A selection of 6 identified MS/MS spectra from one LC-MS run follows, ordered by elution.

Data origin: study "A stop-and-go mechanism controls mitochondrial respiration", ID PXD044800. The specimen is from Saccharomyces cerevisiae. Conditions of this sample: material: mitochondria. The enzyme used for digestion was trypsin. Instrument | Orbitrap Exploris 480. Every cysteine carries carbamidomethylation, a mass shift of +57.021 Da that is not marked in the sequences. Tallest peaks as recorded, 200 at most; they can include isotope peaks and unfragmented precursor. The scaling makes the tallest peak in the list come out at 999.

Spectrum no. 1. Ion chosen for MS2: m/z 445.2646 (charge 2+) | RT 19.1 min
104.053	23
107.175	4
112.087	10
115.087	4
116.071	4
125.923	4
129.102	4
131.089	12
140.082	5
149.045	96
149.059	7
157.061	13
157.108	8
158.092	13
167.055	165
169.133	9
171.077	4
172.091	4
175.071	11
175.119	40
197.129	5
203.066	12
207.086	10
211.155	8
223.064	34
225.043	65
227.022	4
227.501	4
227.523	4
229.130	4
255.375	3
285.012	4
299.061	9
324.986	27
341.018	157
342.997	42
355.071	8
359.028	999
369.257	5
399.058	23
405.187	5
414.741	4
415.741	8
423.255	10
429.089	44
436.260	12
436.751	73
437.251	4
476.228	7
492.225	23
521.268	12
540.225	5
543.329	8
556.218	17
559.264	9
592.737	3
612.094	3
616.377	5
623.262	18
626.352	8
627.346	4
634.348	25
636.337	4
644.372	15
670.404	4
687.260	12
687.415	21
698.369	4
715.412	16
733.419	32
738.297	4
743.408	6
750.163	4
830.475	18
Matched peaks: 112.087 = imm. R-NH3, 157.108 = y1-H2O, 158.092 = y1-NH3, 175.119 = y1, 229.130 = y2-NH3, 369.257 = b3, 436.260 = p-H2O 2+, 436.751 = p-NH3 2+, 437.251 = p-NH3 2+ iso1, 521.268 = y5, 543.329 = b5, 616.377 = a6, 627.346 = b6-NH3, 634.348 = y6, 644.372 = b6, 687.415 = a7, 715.412 = b7, 733.419 = y7
First choice: RVISSTAR, probable
Share of listed intensity explained: 13%
Protein: Dolichol-phosphate mannosyltransferase (DPM1, P14020)
Position in protein: 138-145
Precursor neutral mass: 888.515 Da

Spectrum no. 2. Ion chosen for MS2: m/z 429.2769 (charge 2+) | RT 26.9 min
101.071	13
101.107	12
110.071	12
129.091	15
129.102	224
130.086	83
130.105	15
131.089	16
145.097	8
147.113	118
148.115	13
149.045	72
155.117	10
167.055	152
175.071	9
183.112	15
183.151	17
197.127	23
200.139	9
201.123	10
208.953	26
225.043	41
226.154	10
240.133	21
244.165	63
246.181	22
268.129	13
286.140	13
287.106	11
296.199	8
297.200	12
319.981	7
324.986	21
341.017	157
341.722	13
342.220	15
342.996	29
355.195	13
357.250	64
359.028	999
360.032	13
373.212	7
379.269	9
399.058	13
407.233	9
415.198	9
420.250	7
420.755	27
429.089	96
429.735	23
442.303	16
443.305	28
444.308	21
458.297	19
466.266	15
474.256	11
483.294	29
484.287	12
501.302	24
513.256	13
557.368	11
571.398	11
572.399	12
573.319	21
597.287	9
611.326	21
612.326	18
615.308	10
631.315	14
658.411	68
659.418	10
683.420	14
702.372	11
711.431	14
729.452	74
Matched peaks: 101.107 = a1, 129.102 = y1-H2O, 130.086 = y1-NH3, 130.105 = y1-H2O iso1, 131.089 = y1-NH3 iso1, 147.113 = y1, 148.115 = y1 iso1, 183.112 = b2-NH3, 200.139 = b2, 357.250 = y3, 458.297 = y4, 483.294 = b5-H2O, 501.302 = b5, 557.368 = y5, 658.411 = y6, 659.418 = y6 iso1, 711.431 = b7, 729.452 = y7
First choice: KATVTPIK, confident
Share of listed intensity explained: 26%
Protein: Pyruvate dehydrogenase complex protein X component, mitochondrial (PDX1, P16451)
Position in protein: 150-157
Precursor neutral mass: 856.539 Da

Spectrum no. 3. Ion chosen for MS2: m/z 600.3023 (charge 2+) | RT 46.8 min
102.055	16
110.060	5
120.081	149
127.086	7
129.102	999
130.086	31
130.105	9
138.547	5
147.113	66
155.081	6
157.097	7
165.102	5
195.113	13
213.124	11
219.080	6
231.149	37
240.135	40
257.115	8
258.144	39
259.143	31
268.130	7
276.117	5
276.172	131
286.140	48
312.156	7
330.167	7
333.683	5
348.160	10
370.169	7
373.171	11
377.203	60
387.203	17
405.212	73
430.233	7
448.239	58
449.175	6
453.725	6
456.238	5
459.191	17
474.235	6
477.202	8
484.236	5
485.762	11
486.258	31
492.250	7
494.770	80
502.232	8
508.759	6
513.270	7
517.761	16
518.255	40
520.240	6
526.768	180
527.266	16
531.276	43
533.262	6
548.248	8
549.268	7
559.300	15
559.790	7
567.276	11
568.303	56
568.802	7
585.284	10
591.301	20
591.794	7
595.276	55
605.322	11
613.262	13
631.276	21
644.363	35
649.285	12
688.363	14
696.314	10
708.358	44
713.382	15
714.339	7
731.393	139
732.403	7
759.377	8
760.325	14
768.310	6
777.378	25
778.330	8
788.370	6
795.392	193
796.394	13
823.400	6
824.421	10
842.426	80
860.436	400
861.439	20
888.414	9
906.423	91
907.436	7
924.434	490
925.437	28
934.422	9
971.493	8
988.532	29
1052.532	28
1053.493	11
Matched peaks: 102.055 = imm. E, 120.081 = imm. F, 129.102 = y1-H2O, 130.086 = y1-NH3, 130.105 = y1-H2O iso1, 147.113 = y1, 219.080 = internal-M(+15.99)A, 258.144 = y2-H2O, 259.143 = b2-NH3, 276.172 = b2, 312.156 = internal-ESL-H2O, 330.167 = internal-ESL, 348.160 = internal-SLM(+15.99), 377.203 = y3, 387.203 = b3-H2O, 405.212 = b3, 430.233 = y4-H2O, 448.239 = y4, 453.725 = b8-H2O 2+, 474.235 = b4-H2O, 477.202 = internal-ESLM(+15.99), 492.250 = b4, 494.770 = y9-CH4SO 2+, 517.761 = y9-H2O 2+, 518.255 = y9-NH3 2+, 526.768 = y9 2+, 527.266 = y9 2+ iso1, 531.276 = y5-CH4SO, 568.303 = p-CH4SO 2+, 568.802 = p-CH4SO 2+ iso1, 591.301 = p-H2O 2+, 591.794 = p-NH3 2+, 595.276 = y5, 605.322 = b5, 644.363 = y6-CH4SO, 688.363 = b6-CH4SO, 708.358 = y6, 731.393 = y7-CH4SO, 732.403 = y7-CH4SO iso1, 777.378 = y7-H2O, 795.392 = y7, 796.394 = y7 iso1, 823.400 = b7, 860.436 = y8-CH4SO, 861.439 = y8-CH4SO iso1, 988.532 = y9-CH4SO, 1052.532 = y9, 1053.493 = b9
First choice: FKESLM(+15.99)ATEK, confident
Share of listed intensity explained: 72%
Protein: Cytochrome c oxidase subunit 13, mitochondrial (COX13, P32799)
Position in protein: 33-42
Precursor neutral mass: 1198.590 Da

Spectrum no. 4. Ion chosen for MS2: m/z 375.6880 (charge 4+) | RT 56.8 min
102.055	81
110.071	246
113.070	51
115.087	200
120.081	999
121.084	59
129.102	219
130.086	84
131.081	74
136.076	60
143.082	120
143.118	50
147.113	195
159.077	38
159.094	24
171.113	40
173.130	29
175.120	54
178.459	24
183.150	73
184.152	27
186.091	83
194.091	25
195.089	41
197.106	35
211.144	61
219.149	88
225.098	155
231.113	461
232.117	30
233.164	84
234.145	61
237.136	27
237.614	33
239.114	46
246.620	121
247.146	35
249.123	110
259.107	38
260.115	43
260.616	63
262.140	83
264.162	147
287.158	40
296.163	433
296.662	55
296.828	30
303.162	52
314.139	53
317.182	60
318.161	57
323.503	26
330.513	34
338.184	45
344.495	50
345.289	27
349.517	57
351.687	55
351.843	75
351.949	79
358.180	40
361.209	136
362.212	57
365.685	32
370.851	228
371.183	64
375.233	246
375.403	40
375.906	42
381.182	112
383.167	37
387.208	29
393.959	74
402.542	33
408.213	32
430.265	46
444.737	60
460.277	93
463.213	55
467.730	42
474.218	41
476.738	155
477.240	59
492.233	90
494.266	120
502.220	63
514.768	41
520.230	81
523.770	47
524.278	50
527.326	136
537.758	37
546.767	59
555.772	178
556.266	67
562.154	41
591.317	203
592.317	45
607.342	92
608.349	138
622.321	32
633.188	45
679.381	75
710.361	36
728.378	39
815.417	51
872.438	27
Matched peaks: 102.055 = a1, 110.071 = imm. H, 120.081 = imm. F, 121.084 = imm. F iso1, 129.102 = y1-H2O, 130.086 = y1-NH3, 131.081 = internal-GT-CO, 143.118 = internal-LG-CO, 147.113 = y1, 159.077 = internal-GT, 171.113 = internal-LG, 183.150 = internal-PL-CO, 211.144 = internal-PL, 225.098 = internal-HS, 234.145 = y2, 239.114 = internal-TH, 249.123 = a2, 259.107 = b2-H2O, 264.162 = y5-CH4SO 2+, 287.158 = y5-H2O 2+, 296.163 = y5 2+, 296.662 = y5 2+ iso1, 317.182 = y3-CH4SO, 318.161 = y8 3+, 351.843 = y9 3+, 358.180 = internal-PLM(+15.99), 370.851 = y10 3+, 371.183 = y10 3+ iso1, 381.182 = y3, 383.167 = internal-GTHS, 408.213 = y7 2+, 430.265 = y4-CH4SO, 444.737 = y8-CH4SO 2+, 467.730 = y8-H2O 2+, 476.738 = y8 2+, 477.240 = y8 2+ iso1, 494.266 = y4, 523.770 = y10-CH4SO 2+, 546.767 = y10-H2O 2+, 555.772 = y10 2+, 591.317 = y5, 592.317 = y5 iso1, 710.361 = y6-H2O, 728.378 = y6, 815.417 = y7
First choice: EFLGTHSHPLM(+15.99)SK, confident
Share of listed intensity explained: 55%
Protein: Phosphatidylserine decarboxylase proenzyme 1, mitochondrial (PSD1, P39006)
Position in protein: 238-250
Precursor neutral mass: 1498.723 Da

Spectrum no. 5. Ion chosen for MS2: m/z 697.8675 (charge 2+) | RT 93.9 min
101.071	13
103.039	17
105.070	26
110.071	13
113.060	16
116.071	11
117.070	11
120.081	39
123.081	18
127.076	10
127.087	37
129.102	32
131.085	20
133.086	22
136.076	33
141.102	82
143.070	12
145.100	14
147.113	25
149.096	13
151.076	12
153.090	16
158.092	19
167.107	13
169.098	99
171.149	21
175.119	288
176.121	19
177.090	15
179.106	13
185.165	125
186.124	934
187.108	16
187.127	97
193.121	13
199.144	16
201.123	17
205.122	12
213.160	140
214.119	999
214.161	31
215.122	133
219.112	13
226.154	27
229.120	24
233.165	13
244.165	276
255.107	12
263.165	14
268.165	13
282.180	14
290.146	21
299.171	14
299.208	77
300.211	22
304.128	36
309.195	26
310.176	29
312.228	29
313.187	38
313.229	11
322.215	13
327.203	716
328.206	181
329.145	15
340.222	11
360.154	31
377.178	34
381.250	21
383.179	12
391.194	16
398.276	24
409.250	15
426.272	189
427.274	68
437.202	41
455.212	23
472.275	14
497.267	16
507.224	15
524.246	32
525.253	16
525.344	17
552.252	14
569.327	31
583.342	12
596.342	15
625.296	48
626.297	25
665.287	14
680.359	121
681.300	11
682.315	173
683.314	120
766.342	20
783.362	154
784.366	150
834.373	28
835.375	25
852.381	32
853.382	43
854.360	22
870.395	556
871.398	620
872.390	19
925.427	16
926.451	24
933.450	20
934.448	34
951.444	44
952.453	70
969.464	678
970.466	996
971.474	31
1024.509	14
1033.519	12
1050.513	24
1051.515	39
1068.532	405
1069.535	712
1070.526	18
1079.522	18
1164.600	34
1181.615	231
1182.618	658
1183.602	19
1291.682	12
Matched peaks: 120.081 = imm. F, 158.092 = y1-NH3, 169.098 = internal-VS-H2O, 171.149 = internal-VV-CO, 175.119 = y1, 176.121 = y1 iso1, 185.165 = internal-VL-CO, 186.124 = a2, 187.108 = internal-VS, 187.127 = a2 iso1, 199.144 = internal-VV, 213.160 = internal-VL, 214.119 = b2, 214.161 = internal-VL iso1, 215.122 = b2 iso1, 290.146 = y2, 299.208 = a3, 300.211 = a3 iso1, 309.195 = b3-H2O, 310.176 = b3-NH3, 312.228 = internal-VLV, 313.229 = internal-VLV iso1, 327.203 = b3, 328.206 = b3 iso1, 360.154 = y3-NH3, 377.178 = y3, 383.179 = y7-H2O 2+, 398.276 = a4, 426.272 = b4, 427.274 = b4 iso1, 507.224 = y4-NH3, 524.246 = y4, 525.253 = y4 iso1, 525.344 = b5, 625.296 = y5, 626.297 = y5 iso1, 665.287 = y6-NH3, 682.315 = y6, 683.314 = y6 iso1, 766.342 = y7-NH3, 783.362 = y7, 784.366 = y7 iso1, 852.381 = y8-H2O, 870.395 = y8, 871.398 = y8 iso1, 969.464 = y9, 1050.513 = y10-H2O, 1051.515 = y10-NH3, 1068.532 = y10, 1181.615 = y11
First choice: NVLVVSTGTFSDR, confident
Share of listed intensity explained: 65%
Protein: Alanine--glyoxylate aminotransferase 1 (AGX1, P43567)
Position in protein: 88-100
Precursor neutral mass: 1393.720 Da

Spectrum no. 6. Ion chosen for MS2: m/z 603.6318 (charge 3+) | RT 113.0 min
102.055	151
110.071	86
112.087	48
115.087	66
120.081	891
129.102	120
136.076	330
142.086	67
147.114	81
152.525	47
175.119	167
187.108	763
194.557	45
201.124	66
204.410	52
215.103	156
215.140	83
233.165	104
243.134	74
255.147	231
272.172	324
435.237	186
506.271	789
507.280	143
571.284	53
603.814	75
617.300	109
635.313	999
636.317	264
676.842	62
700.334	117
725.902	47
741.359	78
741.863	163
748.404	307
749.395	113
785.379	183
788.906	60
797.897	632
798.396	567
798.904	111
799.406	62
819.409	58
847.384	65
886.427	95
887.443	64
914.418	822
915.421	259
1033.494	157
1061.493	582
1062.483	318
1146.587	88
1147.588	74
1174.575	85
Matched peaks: 102.055 = imm. E, 112.087 = imm. R-NH3, 120.081 = imm. F, 136.076 = imm. Y, 175.119 = y1, 187.108 = a2, 215.103 = b2, 215.140 = internal-LE-CO, 243.134 = internal-LE, 255.147 = y2-NH3, 272.172 = y2, 435.237 = y3, 506.271 = y4, 617.300 = y5-H2O, 635.313 = y5, 636.317 = y5 iso1, 676.842 = y11 2+, 741.359 = y12 2+, 748.404 = y6, 785.379 = b7, 797.897 = y13 2+, 798.396 = y13 2+ iso1, 798.904 = y13 2+ iso2, 799.406 = y13 2+ iso3, 886.427 = a8, 914.418 = b8, 915.421 = b8 iso1, 1033.494 = a9, 1061.493 = b9, 1146.587 = a10, 1147.588 = a10 iso1, 1174.575 = b10
First choice: DVLERGDEFLEAYPR, confident
Share of listed intensity explained: 83%
Protein: Tafazzin (TAZ1, Q06510)
Position in protein: 5-19
Precursor neutral mass: 1807.874 Da